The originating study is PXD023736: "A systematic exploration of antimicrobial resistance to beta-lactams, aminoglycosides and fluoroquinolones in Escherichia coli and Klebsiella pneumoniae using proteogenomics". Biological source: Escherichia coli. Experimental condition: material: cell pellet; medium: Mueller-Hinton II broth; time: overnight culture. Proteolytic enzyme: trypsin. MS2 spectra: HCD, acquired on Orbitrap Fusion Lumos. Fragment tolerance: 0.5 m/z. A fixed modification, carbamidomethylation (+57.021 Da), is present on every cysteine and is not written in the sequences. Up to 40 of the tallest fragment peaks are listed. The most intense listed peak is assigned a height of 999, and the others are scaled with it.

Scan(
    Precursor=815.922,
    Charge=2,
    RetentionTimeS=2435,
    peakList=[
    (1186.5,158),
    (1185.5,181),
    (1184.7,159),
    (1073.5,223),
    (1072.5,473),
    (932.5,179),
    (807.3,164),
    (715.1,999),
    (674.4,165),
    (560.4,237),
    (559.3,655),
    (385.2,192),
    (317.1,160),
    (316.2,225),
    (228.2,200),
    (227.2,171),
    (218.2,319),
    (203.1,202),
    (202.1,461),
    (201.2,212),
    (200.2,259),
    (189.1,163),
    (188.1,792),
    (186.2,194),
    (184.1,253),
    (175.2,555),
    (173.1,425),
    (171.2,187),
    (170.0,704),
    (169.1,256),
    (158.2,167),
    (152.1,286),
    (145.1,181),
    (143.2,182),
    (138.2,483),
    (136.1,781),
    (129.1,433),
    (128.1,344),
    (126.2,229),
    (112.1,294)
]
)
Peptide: SN(+0.98)NIRIEEDLLGTR (leaning); SNN(+0.98)IRIEEDLLGTR (doubtful)
Localization is not certain.
Protein's organism: Escherichia coli
Observed mass: 1629.829 Da
Ions assigned (top candidate): 715.1 (y12++) | 559.3 (y5) | 175.2 (y1) | 1072.5 (b9) | 560.4 (y5 M+1) | 316.2 (y3-NH3) | 1073.5 (b9 M+1) | 186.2 (b2-NH3) | 1185.5 (b10) | 932.5 (y8) | 158.2 (y1-NH3) | 674.4 (y6) | 1184.7 (y10-NH3) | 1186.5 (b10 M+1)